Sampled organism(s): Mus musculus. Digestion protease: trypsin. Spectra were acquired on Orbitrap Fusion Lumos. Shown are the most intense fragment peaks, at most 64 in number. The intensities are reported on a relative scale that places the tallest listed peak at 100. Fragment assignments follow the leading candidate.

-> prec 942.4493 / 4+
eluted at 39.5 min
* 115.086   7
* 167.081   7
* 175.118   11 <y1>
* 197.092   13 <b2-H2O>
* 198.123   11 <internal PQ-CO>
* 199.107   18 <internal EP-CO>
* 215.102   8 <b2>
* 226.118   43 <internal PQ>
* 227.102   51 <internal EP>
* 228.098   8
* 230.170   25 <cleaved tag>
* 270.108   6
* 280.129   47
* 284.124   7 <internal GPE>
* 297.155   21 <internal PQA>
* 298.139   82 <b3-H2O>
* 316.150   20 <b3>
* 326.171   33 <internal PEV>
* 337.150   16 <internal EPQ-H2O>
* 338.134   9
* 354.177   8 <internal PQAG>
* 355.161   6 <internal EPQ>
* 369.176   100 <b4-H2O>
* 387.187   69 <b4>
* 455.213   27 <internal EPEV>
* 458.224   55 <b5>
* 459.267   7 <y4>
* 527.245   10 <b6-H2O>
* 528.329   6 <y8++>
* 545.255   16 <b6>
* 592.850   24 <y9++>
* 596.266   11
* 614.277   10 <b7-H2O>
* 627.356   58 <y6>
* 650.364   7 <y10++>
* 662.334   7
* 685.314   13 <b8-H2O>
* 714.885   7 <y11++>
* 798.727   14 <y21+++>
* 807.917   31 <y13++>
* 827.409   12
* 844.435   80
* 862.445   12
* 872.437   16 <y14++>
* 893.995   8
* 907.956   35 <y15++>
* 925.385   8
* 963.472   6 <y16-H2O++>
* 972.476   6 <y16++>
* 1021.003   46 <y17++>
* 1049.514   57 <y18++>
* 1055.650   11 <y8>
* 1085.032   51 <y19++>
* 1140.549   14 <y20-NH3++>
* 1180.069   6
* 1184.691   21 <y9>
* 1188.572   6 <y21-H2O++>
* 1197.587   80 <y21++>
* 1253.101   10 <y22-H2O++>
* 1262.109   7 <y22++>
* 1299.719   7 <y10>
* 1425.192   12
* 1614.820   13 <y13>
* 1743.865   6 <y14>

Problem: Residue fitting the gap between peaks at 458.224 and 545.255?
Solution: The difference is 87.031, which corresponds to serine (S), residue mass 87.032.

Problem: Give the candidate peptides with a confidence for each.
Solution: [Acetyl]-ATTAASSASEPEVEPQAGPEAEGEEDEAK[TMT6plex]PAGVQR (99%)

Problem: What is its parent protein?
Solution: Spliceosome associated factor 3, U4/U6 recycling protein (Sart3, Q9JLI8), residues 2 to 36.